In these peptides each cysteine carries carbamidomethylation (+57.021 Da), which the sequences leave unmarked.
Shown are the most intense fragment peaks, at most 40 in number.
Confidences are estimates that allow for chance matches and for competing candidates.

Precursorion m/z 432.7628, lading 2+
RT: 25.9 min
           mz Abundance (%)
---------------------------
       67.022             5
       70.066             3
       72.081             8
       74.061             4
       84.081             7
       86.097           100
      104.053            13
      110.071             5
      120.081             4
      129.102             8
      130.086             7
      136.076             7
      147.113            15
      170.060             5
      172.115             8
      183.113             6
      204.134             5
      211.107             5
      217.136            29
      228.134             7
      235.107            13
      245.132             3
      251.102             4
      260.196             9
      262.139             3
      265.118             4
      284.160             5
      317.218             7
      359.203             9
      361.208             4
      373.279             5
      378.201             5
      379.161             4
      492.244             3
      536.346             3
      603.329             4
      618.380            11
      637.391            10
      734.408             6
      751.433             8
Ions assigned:
147.113 → y1
260.196 → y2
373.279 → y3
536.346 → y4
637.391 → y5
751.433 → y6
228.134 → b2
492.244 → b4
129.102 → y1-H2O
130.086 → y1-NH3
734.408 → y6-NH3
211.107 → b2-NH3
265.118 → int. TY
378.201 → int. TYI
379.161 → int. NTY
74.061 → imm T
84.081 → imm K-NH3
86.097 → imm L/I
136.076 → imm Y
Peptide call: LNTYIIK
Assignment confidence: very strong, 99%
Modifications: none | Theoretical neutral mass: 863.5117 Da | Share of listed intensity explained: 59% | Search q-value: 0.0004 | Taxon: Nezara viridula | Neutral mass: 863.511 Da | Order not shown by the fragments: none

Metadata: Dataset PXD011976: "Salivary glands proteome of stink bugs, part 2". Origin (species): Nezara viridula. Recorded for this sample: material: salivary glands; sex and stage: mature female; extract: soluble protein extract, trypsin digest. Proteins were cut into peptides with trypsin. Mass spectrometer used: Q Exactive Plus.